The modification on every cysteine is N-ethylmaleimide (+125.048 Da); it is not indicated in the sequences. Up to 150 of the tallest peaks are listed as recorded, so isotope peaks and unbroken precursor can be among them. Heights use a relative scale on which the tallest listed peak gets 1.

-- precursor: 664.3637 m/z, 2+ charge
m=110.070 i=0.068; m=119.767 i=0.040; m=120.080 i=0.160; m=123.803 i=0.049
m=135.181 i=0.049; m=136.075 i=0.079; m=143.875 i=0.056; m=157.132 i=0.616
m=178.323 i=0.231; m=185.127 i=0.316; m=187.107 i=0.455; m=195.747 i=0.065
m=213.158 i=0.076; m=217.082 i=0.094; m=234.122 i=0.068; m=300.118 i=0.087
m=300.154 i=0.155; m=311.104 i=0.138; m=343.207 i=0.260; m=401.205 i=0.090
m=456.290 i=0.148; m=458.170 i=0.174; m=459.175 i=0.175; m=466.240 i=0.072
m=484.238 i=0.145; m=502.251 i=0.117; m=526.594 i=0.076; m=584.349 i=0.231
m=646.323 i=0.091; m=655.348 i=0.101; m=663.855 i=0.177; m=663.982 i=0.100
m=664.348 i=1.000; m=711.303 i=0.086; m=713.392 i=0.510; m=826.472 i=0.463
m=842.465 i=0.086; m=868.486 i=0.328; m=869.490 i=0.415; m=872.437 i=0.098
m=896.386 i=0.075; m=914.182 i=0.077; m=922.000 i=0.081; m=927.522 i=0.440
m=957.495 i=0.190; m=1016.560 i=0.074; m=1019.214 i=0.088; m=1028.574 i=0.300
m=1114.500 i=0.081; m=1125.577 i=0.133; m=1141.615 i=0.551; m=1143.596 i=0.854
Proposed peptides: {"AIDTTLEQLRPA": "near certain, 99%"}
Monoisotopic mass: 1326.7143 Da; Error: -1.1 ppm; Intensity explained: 56%; Bond coverage: 9 of 11; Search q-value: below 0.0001; Cleavage: one end was not made by the enzyme
Peaks accounted for: a2 = 157.132; b2 = 185.127; y2 = 187.107; internal-DT = 217.082; b3 = 300.154; y3 = 343.207; b4 = 401.205; y4 = 456.290; b5-18 = 484.238; b5 = 502.251; y5 = 584.349; y6 = 713.392; y7 = 826.472; b8 = 872.437; y8 = 927.522; y9 = 1028.574; y10-18 = 1125.577; b10 = 1141.615; y10 = 1143.596

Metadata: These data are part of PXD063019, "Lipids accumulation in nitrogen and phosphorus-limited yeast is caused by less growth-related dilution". Species listed for the study: Yarrowia lipolytica and Rhodotorula toruloides. Sample conditions: strain: IFO0880; material: cells; method: label-free data-dependent acquisition, Orbitrap Fusion Lumos. The proteins underwent trypsin digestion. Fragmented by HCD.